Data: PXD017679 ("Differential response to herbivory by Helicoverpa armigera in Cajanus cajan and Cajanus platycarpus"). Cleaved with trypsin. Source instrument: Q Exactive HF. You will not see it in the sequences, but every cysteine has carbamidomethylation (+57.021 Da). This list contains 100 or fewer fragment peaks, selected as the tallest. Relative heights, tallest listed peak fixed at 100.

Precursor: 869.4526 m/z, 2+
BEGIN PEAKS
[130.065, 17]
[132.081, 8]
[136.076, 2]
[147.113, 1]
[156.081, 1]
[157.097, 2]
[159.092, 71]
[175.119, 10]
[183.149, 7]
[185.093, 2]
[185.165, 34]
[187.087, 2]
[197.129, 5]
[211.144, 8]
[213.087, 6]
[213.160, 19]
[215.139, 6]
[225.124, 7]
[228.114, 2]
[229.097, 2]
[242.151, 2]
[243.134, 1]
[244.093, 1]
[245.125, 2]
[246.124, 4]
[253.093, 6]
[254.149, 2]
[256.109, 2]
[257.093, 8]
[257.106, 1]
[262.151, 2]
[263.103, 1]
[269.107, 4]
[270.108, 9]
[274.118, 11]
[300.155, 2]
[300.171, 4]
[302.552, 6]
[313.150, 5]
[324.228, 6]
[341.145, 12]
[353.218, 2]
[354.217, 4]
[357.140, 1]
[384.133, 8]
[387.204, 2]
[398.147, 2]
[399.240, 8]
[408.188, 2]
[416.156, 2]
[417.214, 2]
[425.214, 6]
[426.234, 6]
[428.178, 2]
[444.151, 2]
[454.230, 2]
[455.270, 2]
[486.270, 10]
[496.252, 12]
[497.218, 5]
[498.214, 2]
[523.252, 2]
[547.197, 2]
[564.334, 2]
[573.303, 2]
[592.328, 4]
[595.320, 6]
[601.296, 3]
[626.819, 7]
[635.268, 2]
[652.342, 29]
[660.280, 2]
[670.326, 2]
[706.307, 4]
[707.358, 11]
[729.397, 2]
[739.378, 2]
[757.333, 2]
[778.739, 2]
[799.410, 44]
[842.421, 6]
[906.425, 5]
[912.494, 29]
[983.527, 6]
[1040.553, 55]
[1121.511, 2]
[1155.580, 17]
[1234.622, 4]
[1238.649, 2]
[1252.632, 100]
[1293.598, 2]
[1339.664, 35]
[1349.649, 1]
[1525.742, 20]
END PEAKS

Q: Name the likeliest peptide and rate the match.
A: VIWSPDGALFGVAYSR [high, 99%]

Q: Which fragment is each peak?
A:
175.119: y1
262.151: y2
425.214: y3
496.252: y4
595.320: y5
652.342: y6
799.410: y7
912.494: y8
983.527: y9
1040.553: y10
1155.580: y11
1252.632: y12
626.819: y12^2
1339.664: y13
1525.742: y14
213.160: b2
399.240: b3
486.270: b4
245.125: y2-NH3
408.188: y3-NH3
1234.622: y12-H2O
185.165: a2
157.097: GV internal
185.093: SP internal
213.087: PD internal
242.151: GAL internal
244.093: DGA internal
246.124: WS-CO internal
256.109: WS-H2O internal
270.108: PDG internal
274.118: WS internal
300.171: IW internal
341.145: PDGA internal
357.140: SPDG internal
387.204: IWS internal
454.230: PDGAL internal
601.296: PDGALF internal
136.076: Imm-Y
159.092: Imm-W

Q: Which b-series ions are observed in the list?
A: b2, b3 and b4.

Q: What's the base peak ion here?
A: m/z: 1252.632 | Ion: y12 | Description: the last 12 residues (PDGALFGVAYSR), charge 1+

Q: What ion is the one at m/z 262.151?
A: The peak at m/z 262.151 comes from y2, that is, the last 2 residues (SR), charge 1+.

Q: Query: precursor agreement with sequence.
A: The mass error is +1.2 ppm, as the calculated m/z is 869.4516.